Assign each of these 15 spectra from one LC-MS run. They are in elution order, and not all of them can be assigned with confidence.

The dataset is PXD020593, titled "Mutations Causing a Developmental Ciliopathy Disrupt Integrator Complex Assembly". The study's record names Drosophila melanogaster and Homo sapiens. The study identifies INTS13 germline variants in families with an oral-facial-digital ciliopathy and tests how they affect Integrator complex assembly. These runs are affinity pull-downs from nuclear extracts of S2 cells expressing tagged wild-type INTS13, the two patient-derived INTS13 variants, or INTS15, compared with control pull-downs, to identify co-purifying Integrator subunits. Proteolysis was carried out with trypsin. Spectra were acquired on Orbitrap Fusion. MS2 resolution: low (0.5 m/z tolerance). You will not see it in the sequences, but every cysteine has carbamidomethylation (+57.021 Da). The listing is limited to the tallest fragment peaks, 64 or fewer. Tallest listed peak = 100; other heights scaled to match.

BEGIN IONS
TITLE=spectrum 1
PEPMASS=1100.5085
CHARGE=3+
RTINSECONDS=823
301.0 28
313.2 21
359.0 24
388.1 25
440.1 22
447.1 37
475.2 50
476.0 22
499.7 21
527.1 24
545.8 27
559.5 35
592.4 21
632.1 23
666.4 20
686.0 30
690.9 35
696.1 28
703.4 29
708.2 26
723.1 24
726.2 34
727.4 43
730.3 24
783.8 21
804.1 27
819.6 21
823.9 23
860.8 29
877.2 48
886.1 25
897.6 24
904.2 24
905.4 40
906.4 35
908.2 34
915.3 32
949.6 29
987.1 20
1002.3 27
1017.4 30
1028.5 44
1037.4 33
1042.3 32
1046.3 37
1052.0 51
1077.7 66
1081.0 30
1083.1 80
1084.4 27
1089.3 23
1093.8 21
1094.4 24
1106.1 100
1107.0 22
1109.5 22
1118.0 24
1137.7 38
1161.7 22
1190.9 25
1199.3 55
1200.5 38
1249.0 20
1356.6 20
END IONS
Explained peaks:
897.6  y(9)
690.9  y(14)++
783.8  y(16)++
819.6  y(17)++
877.2  y(18)++
1042.3  y(22)++
1077.7  y(23)++
1106.1  y(24)++
1199.3  y(26)++
1249.0  y(27)++
1356.6  y(29)++
475.2  b(5)
1089.3  b(11)
1037.4  b(23)++
388.1  y(4)-H2O
1161.7  y(25)-H2O++
359.0  b(4)-NH3
1200.5  b(13)-NH3
1028.5  b(23)-H2O++
Candidates, best first:
1. SSSNVNSQVGEGAGSSVDADAPGKNSTTSTTTASK [probable]
Chemical formula: C129H215N41O60 | Calculated monoisotopic mass: 3298.5033 Da | Backbone bonds with an ion: 13 of 34 | Residues whose order the peaks leave open: S1-V5, S7-Q8, G10-E11, G14-V17, D20-A21, P22-G23, K24-S26, T27-K35

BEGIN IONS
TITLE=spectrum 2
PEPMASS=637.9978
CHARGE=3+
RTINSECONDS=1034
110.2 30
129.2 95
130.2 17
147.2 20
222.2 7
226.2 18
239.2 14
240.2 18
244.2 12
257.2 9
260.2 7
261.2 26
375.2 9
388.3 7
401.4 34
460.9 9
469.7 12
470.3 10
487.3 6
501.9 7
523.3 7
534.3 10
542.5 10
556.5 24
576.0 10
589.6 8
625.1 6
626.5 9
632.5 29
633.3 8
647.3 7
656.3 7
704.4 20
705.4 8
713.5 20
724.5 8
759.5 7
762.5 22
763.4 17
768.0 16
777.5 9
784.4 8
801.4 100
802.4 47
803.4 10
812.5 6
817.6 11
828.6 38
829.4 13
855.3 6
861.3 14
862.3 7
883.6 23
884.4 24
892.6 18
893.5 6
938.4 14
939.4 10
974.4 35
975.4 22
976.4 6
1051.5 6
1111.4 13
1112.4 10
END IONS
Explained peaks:
147.2  y(1)
261.2  y(2)
534.3  y(5)
704.4  y(7)
801.4  y(8)
401.4  y(8)++
938.4  y(9)
469.7  y(9)++
1051.5  y(10)
576.0  y(11)++
713.5  y(13)++
828.6  y(15)++
892.6  y(16)++
257.2  b(2)
129.2  b(2)++
388.3  b(3)
487.3  b(4)
762.5  b(6)
861.3  b(7)
974.4  b(8)
1111.4  b(9)
556.5  b(9)++
784.4  y(8)-NH3
239.2  b(2)-H2O
240.2  b(2)-NH3
724.5  b(13)-H2O++
768.0  b(14)-H2O++
817.6  b(15)-H2O++
244.2  b(4)++ or y(2)-NH3
589.6  b(16)+++ or y(16)-H2O+++
633.3  y(12)++ or b(11)++
883.6  b(16)++ or y(16)-H2O++
110.2  H immonium
705.4  y(7) isotope
802.4  y(8) isotope
862.3  b(7) isotope
939.4  y(9) isotope
975.4  b(8) isotope
1112.4  b(9) isotope
Candidates, best first:
1. KQMVCDVLHPGLSSVNK [confident]
Chemical formula: C81H138N24O25S2 | Calculated monoisotopic mass: 1910.9706 Da | Backbone bonds with an ion: 12 of 16 | Residues whose order the peaks leave open: C5-D6, G11-L12, S13-V15

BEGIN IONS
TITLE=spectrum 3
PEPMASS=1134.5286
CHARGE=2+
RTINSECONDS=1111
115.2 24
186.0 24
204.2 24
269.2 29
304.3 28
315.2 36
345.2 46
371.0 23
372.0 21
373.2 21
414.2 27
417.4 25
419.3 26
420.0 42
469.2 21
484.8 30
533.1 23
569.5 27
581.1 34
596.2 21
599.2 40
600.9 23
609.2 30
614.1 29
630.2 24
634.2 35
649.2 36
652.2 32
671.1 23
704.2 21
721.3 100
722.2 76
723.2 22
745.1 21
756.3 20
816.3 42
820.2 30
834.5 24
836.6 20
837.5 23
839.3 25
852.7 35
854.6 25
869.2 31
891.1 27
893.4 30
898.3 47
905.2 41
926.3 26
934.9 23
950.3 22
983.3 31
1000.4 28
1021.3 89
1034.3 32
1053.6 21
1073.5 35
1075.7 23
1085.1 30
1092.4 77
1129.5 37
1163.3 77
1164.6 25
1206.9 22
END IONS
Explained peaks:
533.1  y(5)
634.2  y(6)
721.3  y(7)
820.2  y(8)
1021.3  y(10)
1092.4  y(11)
1163.3  y(12)
852.7  y(18)++
905.2  b(10)
1034.3  b(11)
186.0  y(2)-H2O
704.2  y(7)-NH3
745.1  b(8)-H2O
816.3  b(9)-H2O
Candidates, best first:
1. FGGSQSAQAAEAAANSVSTNSQGK [confident]
Chemical formula: C91H146N30O38 | Calculated monoisotopic mass: 2267.0414 Da | Backbone bonds with an ion: 10 of 23 | Residues whose order the peaks leave open: F1-S6, A7-A10, N15-S16, N20-K24

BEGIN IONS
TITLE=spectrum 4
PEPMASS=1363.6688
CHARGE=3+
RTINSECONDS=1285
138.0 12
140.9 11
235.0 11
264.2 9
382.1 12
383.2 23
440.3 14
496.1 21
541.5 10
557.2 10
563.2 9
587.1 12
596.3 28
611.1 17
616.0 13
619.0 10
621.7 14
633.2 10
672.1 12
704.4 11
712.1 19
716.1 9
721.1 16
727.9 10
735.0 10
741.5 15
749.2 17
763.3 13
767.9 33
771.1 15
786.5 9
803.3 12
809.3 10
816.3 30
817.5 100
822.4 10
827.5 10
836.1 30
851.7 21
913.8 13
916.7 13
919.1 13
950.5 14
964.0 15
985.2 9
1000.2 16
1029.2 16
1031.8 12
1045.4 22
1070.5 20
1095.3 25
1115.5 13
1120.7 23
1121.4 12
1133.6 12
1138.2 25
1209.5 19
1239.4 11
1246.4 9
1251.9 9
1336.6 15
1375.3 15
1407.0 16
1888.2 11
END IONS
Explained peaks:
836.1  y(8)
767.9  y(15)++
1115.5  y(22)++
803.3  b(8)
616.0  b(12)++
721.1  b(14)++
817.5  b(16)++
1375.3  b(27)++
1029.2  b(20)-H2O++
Candidates, best first:
1. HSPAQQPGGNQQLPPPPQQSSPQAPPPQGYGVGVSSPYAR [probable]
Chemical formula: C179H270N54O57 | Calculated monoisotopic mass: 4087.9889 Da | Backbone bonds with an ion: 8 of 39 | Residues whose order the peaks leave open: H1-G8, G9-Q12, L13-P14, P17-Q18, Q19-P25, Q28-V32, G33-R40

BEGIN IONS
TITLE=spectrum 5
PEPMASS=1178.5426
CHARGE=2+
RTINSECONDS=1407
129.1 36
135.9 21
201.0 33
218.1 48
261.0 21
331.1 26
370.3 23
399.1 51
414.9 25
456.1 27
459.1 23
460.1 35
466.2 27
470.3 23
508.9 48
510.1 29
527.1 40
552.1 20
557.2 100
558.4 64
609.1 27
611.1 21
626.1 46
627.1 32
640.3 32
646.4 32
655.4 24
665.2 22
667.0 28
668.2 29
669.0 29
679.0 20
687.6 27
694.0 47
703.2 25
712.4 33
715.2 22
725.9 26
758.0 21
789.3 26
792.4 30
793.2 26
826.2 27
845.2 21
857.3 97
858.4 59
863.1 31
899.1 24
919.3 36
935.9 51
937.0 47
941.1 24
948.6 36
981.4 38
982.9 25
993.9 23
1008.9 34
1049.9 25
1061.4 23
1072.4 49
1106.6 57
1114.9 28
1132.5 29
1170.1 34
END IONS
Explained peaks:
218.1  y(2)
331.1  y(3)
460.1  y(4)
557.2  y(5)
1072.4  y(11)
201.0  b(2)
527.1  b(4)
899.1  b(7)
129.1  y(1)-H2O
640.3  b(5)-H2O
135.9  Y immonium
Candidates, best first:
1. EAYYMQLEQQGGGSEQPELAK [probable]
Chemical formula: C101H154N26O37S | Calculated monoisotopic mass: 2355.0689 Da | Backbone bonds with an ion: 8 of 20 | Residues whose order the peaks leave open: E1-A2, M5-L7, E8-Q10, G11-Q16, A20-K21

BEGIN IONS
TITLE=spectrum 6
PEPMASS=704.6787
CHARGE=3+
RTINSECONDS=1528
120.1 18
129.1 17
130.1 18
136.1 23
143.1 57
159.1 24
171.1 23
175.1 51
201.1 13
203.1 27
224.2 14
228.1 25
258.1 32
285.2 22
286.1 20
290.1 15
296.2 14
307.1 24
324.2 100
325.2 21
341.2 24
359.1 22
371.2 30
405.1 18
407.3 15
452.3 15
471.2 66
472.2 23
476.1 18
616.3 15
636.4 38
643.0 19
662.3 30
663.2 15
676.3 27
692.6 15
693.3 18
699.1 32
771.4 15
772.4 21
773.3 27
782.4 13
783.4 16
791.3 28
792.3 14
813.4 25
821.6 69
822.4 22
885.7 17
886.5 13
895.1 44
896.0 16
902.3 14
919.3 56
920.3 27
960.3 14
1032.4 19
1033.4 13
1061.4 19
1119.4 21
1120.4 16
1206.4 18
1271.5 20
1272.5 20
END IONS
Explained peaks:
175.1  y(1)
676.3  y(6)
813.4  y(7)
407.3  y(7)++
1061.4  y(9)
1271.5  y(11)
636.4  y(11)++
693.3  y(12)++
773.3  y(13)++
821.6  y(14)++
895.1  y(15)++
643.0  y(16)+++
324.2  b(2)
471.2  b(3)
228.1  y(2)-H2O
296.2  a(2)
960.3  y(8) or b(16)-H2O++
120.1  F immonium
159.1  W immonium
472.2  b(3) isotope
1272.5  y(11) isotope
Candidates, best first:
1. WHFPCLPITFHNQSTAR [confident]
Chemical formula: C97H138N28O24S | Calculated monoisotopic mass: 2111.0159 Da | Backbone bonds with an ion: 10 of 16 | Residues whose order the peaks leave open: P7-I8, T9-F10, N12-A16

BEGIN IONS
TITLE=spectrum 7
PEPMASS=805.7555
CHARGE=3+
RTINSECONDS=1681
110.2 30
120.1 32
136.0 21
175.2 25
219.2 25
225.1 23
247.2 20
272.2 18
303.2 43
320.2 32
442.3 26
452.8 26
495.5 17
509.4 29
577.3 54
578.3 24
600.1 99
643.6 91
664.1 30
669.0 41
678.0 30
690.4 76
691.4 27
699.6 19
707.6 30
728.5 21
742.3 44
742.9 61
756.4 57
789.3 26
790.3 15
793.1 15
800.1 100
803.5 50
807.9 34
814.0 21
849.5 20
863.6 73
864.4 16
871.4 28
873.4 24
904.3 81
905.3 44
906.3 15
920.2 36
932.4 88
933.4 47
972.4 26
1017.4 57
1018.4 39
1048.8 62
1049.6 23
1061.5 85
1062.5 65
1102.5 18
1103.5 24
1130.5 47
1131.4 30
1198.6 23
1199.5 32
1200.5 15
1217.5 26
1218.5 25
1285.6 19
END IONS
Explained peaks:
577.3  y(5)
690.4  y(6)
803.5  y(7)
932.4  y(8)
1061.5  y(9)
1198.6  y(10)
600.1  y(10)++
1285.6  y(11)
643.6  y(11)++
756.4  y(13)++
814.0  y(14)++
871.4  y(15)++
1048.8  y(19)++
320.2  b(2)
789.3  b(7)
904.3  b(8)
452.8  b(8)++
1017.4  b(9)
509.4  b(9)++
1130.5  b(10)
1217.5  b(11)
678.0  b(12)++
742.3  b(13)++
495.5  b(13)+++
863.6  b(15)++
920.2  b(16)++
699.6  y(19)+++ or y(12)++
800.1  parent-H2O+++
136.0  Y immonium
578.3  y(5) isotope
691.4  y(6) isotope
790.3  b(7) isotope
905.3  b(8) isotope
933.4  y(8) isotope
1018.4  b(9) isotope
1062.5  y(9) isotope
1131.4  b(10) isotope
Candidates, best first:
1. YRPSGLDDLISHEEIISTITR [confident]
Chemical formula: C105H171N29O36 | Calculated monoisotopic mass: 2414.2442 Da | Backbone bonds with an ion: 12 of 20 | Residues whose order the peaks leave open: Y1-R2, P3-L6, S17-R21

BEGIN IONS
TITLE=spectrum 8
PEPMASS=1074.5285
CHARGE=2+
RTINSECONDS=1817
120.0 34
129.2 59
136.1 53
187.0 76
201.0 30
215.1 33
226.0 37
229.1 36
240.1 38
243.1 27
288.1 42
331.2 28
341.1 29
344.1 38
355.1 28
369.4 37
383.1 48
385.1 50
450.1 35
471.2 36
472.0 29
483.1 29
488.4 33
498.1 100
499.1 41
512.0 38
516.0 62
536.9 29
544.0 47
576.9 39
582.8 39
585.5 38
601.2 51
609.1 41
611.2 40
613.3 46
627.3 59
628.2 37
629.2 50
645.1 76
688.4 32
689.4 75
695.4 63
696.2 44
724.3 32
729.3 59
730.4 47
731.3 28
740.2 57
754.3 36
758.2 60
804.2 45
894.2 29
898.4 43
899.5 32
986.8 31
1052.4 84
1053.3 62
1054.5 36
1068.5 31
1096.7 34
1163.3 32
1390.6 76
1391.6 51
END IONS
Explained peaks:
689.4  y(6)
804.2  y(7)
1052.4  y(9)
1390.6  y(12)
229.1  b(2)
516.0  b(5)
629.2  b(6)
758.2  b(7)
498.1  b(5)-H2O
611.2  b(6)-H2O
740.2  b(7)-H2O
201.0  a(2)
120.0  F immonium
499.1  b(5)-H2O isotope
1053.3  y(9) isotope
1391.6  y(12) isotope
Candidates, best first:
1. LDGETLEPQITFDLSEQGR [probable]
Chemical formula: C92H146N24O35 | Calculated monoisotopic mass: 2147.0382 Da | Backbone bonds with an ion: 7 of 18 | Residues whose order the peaks leave open: L1-D2, G3-T5, P8-I10, T11-F12, L14-R19

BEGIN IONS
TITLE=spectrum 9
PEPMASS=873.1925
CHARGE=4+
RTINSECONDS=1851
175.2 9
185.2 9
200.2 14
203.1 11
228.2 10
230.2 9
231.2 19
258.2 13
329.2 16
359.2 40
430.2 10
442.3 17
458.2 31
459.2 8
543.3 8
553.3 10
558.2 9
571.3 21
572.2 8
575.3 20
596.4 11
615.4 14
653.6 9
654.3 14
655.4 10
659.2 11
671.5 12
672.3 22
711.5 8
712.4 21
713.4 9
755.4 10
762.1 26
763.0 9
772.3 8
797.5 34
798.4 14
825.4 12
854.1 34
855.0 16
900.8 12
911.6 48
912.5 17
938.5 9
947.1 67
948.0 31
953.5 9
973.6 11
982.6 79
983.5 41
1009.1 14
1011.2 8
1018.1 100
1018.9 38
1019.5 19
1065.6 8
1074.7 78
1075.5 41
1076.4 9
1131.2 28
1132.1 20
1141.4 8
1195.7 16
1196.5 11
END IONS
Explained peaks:
175.2  y(1)
575.3  y(5)
712.4  y(6)
825.4  y(7)
953.5  y(8)
596.4  y(10)++
711.5  y(12)++
762.1  y(13)++
854.1  y(15)++
911.6  y(16)++
947.1  y(17)++
982.6  y(18)++
1018.1  y(19)++
1074.7  y(20)++
1131.2  y(21)++
1195.7  y(22)++
1011.2  y(28)+++
231.2  b(2)
359.2  b(3)
458.2  b(4)
571.3  b(5)
672.3  b(6)
1065.6  y(20)-H2O++
553.3  b(5)-H2O
654.3  b(6)-H2O
755.4  b(7)-H2O
203.1  a(2)
430.2  a(4)
543.3  a(5)
797.5  y(22)+++ or y(14)++
459.2  b(4) isotope
572.2  b(5) isotope
713.4  y(6) isotope
Candidates, best first:
1. TEQVLTTQAQEILAAADLATDDTHQLHGTIER [confident]
Chemical formula: C147H241N43O55 | Calculated monoisotopic mass: 3488.7383 Da | Backbone bonds with an ion: 21 of 31 | Residues whose order the peaks leave open: T1-E2, T7-Q10, L18-A19, T23-H24, G28-E31

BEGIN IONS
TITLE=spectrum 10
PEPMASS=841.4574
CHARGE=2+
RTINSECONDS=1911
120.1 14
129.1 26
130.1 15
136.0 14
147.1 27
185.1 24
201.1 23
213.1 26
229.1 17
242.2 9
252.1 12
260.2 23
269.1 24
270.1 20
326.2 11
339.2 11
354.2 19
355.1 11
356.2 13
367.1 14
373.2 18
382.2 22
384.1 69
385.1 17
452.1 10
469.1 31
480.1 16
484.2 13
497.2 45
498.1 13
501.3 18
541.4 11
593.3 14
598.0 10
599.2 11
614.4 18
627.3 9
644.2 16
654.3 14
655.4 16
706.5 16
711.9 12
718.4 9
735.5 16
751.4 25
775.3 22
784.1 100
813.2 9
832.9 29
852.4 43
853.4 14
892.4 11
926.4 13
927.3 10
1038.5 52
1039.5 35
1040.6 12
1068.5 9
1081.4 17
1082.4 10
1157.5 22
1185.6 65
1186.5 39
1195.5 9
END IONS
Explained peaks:
147.1  y(1)
260.2  y(2)
373.2  y(3)
501.3  y(4)
614.4  y(5)
751.4  y(6)
852.4  y(7)
1038.5  y(8)
1185.6  y(9)
593.3  y(9)++
735.5  y(12)++
784.1  y(13)++
213.1  b(2)
270.1  b(3)
384.1  b(4)
497.2  b(5)
644.2  b(6)
1068.5  b(9)
655.4  b(11)++
711.9  b(12)++
129.1  y(1)-H2O
252.1  b(3)-H2O
367.1  b(4)-NH3
480.1  b(5)-NH3
627.3  b(6)-NH3
813.2  b(7)-NH3
185.1  a(2)
469.1  a(5)
242.2  y(2)-H2O or a(3)
356.2  y(3)-NH3 or a(4)
120.1  F immonium
385.1  b(4) isotope
498.1  b(5) isotope
853.4  y(7) isotope
1039.5  y(8) isotope
1186.5  y(9) isotope
Candidates, best first:
1. DPGNIFWTHLQLLK [confident]
Chemical formula: C80H120N20O20 | Calculated monoisotopic mass: 1680.8988 Da | Backbone bonds with an ion: 13 of 13 | Residues whose order the peaks leave open: none

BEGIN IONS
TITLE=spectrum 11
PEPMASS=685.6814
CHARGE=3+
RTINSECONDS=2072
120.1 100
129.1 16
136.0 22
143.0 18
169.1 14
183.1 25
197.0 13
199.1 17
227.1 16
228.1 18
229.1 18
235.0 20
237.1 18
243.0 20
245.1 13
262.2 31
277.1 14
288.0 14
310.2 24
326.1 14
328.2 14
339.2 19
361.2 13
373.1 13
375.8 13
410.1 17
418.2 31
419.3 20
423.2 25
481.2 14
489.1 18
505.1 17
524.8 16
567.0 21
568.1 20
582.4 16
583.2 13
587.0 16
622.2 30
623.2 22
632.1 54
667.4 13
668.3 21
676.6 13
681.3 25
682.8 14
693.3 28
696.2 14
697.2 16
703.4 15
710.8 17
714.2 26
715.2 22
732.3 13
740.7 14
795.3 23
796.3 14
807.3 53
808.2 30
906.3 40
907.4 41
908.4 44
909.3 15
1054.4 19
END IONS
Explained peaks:
262.2  y(2)
361.2  y(3)
418.2  y(4)
622.2  y(6)
693.3  y(7)
807.3  y(8)
906.3  y(9)
907.4  y(18)++
243.0  b(2)
732.3  b(7)
129.1  y(1)-H2O
245.1  y(2)-NH3
410.1  b(4)-NH3
481.2  b(5)-NH3
328.2  a(3)
120.1  F immonium
808.2  y(8) isotope
Candidates, best first:
1. QNLAASFVNGFVNAGFGVDK [probable]
Chemical formula: C93H139N25O28 | Calculated monoisotopic mass: 2054.0221 Da | Backbone bonds with an ion: 9 of 19 | Residues whose order the peaks leave open: Q1-N2, L3-F7, V8-F11, G15-F16, D19-K20

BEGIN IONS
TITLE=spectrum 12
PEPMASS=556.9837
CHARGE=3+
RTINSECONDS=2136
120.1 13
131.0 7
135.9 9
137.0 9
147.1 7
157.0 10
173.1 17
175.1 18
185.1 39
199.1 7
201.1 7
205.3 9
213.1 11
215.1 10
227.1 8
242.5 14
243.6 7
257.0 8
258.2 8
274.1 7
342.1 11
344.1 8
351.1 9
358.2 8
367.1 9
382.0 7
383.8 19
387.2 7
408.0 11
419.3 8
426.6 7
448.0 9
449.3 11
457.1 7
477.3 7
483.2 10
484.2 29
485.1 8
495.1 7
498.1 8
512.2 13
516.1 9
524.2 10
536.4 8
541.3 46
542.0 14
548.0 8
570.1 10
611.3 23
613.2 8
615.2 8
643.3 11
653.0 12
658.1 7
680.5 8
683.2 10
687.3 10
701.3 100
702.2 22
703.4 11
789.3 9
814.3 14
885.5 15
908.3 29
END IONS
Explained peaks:
175.1  y(1)
274.1  y(2)
387.2  y(3)
484.2  y(4)
541.3  y(5)
701.3  y(6)
351.1  y(6)++
814.3  y(7)
408.0  y(7)++
885.5  y(8)
213.1  b(2)
342.1  b(3)
457.1  b(4)
257.0  y(2)-NH3
383.8  b(7)-H2O++
419.3  b(8)-H2O++
185.1  a(2)
683.2  b(6) or y(6)-H2O
485.1  y(4) isotope
702.2  y(6) isotope
Candidates, best first:
1. LVEDLLTAICGPLVR [confident]
Chemical formula: C74H129N19O22S | Calculated monoisotopic mass: 1667.9280 Da | Backbone bonds with an ion: 11 of 14 | Residues whose order the peaks leave open: L1-V2, L5-T7

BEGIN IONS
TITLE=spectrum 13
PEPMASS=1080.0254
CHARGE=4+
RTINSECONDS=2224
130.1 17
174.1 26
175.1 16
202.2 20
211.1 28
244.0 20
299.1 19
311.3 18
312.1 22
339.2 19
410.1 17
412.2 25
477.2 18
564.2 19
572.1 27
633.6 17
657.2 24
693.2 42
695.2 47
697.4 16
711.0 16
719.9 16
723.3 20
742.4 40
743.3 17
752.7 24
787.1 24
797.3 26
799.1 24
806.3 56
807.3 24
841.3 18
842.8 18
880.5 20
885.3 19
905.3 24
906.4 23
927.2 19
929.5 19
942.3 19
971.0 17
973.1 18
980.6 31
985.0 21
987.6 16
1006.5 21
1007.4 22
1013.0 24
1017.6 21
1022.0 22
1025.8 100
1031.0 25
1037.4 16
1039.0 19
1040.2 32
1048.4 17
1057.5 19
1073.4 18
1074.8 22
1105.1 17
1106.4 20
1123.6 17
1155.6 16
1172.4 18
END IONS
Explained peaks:
564.2  y(4)
693.2  y(5)
806.3  y(6)
905.3  y(7)
1006.5  y(8)
202.2  b(2)
299.1  b(3)
412.2  b(4)
1172.4  b(21)++
174.1  a(2)
807.3  y(6) isotope
Candidates, best first:
1. NSPLTNIMM(+15.99)SELNELLPEDKGHNFLDLGTATVLENQM(+15.99)R [possible]
2. NSPLTNIM(+15.99)MSELNELLPEDKGHNFLDLGTATVLENQM(+15.99)R [possible]
The doubt is over which residue is modified.

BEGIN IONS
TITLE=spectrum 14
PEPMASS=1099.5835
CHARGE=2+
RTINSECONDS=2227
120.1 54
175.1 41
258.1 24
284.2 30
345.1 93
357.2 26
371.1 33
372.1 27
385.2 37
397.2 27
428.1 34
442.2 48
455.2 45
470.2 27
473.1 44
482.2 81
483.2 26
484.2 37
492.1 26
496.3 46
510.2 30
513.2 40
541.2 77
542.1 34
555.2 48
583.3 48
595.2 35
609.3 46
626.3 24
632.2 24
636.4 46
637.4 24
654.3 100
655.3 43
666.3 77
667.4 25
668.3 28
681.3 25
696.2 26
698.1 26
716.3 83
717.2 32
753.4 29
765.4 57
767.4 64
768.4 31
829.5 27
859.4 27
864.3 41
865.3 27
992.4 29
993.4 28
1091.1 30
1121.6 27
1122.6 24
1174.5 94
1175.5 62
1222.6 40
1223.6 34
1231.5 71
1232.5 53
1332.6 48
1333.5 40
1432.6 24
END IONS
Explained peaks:
175.1  y(1)
345.1  y(3)
482.2  y(4)
595.2  y(5)
666.3  y(6)
765.4  y(7)
864.3  y(8)
992.4  y(9)
1121.6  y(10)
1222.6  y(11)
372.1  b(3)
473.1  b(4)
716.3  b(6)
829.5  b(7)
455.2  b(4)-H2O
583.3  b(5)-H2O
698.1  b(6)-H2O
120.1  F immonium
483.2  y(4) isotope
667.4  y(6) isotope
717.2  b(6) isotope
865.3  y(8) isotope
1122.6  y(10) isotope
1223.6  y(11) isotope
Candidates, best first:
1. (-17.03)-QLFTQDLFTEQVVALHAVR [confident]
Chemical formula: C101H156N26O29 | Calculated monoisotopic mass: 2197.1532 Da | Backbone bonds with an ion: 14 of 18 | Residues whose order the peaks leave open: Q1-F3, Q5-D6, A17-V18

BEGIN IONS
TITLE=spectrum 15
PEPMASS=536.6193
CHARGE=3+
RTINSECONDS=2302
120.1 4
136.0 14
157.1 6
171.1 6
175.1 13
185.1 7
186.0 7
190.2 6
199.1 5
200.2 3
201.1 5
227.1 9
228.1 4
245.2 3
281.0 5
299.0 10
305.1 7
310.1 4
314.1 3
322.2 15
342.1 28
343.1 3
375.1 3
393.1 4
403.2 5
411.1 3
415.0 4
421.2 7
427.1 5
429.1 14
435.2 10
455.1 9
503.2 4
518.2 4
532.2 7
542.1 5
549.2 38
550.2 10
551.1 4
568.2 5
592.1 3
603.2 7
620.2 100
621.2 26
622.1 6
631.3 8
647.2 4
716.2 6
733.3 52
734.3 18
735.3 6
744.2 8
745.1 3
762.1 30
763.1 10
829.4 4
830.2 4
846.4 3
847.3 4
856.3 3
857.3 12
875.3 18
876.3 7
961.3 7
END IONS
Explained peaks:
175.1  y(1)
322.2  y(2)
435.2  y(3)
549.2  y(4)
620.2  y(5)
733.3  y(6)
846.4  y(7)
171.1  b(2)
421.2  b(4)
518.2  b(5)
647.2  b(6)
762.1  b(7)
875.3  b(8)
157.1  y(1)-H2O
305.1  y(2)-NH3
532.2  y(4)-NH3
603.2  y(5)-NH3
403.2  b(4)-H2O
744.2  b(7)-H2O
857.3  b(8)-H2O
429.1  b(8)-H2O++
393.1  a(4)
120.1  F immonium
136.0  Y immonium
550.2  y(4) isotope
621.2  y(5) isotope
734.3  y(6) isotope
745.1  b(7)-H2O isotope
763.1  b(7) isotope
876.3  b(8) isotope
Candidates, best first:
1. LGYSPEDIIANIFR [confident]
Chemical formula: C74H114N18O22 | Calculated monoisotopic mass: 1606.8355 Da | Backbone bonds with an ion: 11 of 13 | Residues whose order the peaks leave open: L1-G2, Y3-S4